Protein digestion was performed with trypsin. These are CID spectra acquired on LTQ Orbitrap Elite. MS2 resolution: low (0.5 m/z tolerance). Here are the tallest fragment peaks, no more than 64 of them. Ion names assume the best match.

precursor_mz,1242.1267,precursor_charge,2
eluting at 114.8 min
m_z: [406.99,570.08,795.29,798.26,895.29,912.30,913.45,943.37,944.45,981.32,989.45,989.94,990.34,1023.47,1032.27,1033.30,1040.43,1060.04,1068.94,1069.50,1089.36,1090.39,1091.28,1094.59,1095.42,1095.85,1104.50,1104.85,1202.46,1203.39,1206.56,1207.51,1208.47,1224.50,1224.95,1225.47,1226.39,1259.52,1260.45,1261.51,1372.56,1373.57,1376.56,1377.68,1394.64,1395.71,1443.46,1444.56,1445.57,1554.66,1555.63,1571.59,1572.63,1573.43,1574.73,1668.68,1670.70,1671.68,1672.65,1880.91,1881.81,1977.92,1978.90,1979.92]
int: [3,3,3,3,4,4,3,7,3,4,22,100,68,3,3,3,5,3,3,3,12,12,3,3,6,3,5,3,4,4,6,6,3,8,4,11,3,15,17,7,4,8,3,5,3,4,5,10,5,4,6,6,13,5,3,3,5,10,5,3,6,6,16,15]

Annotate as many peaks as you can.
406.99 is y3 | 570.08 is y4 | 795.29 is b8-H2O | 798.26 is y6 | 895.29 is b9-NH3 | 912.30 is b9 | 913.45 is b9 M+1 | 989.94 is y18²⁺ | 1023.47 is b10-NH3 | 1032.27 is y8 | 1040.43 is b10 | 1089.36 is y9 | 1202.46 is y10 | 1206.56 is b12-H2O | 1207.51 is b12-NH3 | 1208.47 is b12-NH3 M+1 | 1224.50 is b12 | 1259.52 is y11 | 1372.56 is y12 | 1376.56 is b14-H2O | 1377.68 is b14-NH3 | 1394.64 is b14 | 1443.46 is y13 | 1554.66 is y14-NH3 | 1571.59 is y14 | 1668.68 is b17-NH3 | 1670.70 is y15 | 1880.91 is y17 | 1977.92 is y18

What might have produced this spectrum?
FEAGTPPIVQAIGLGYALDYMEK (0.99)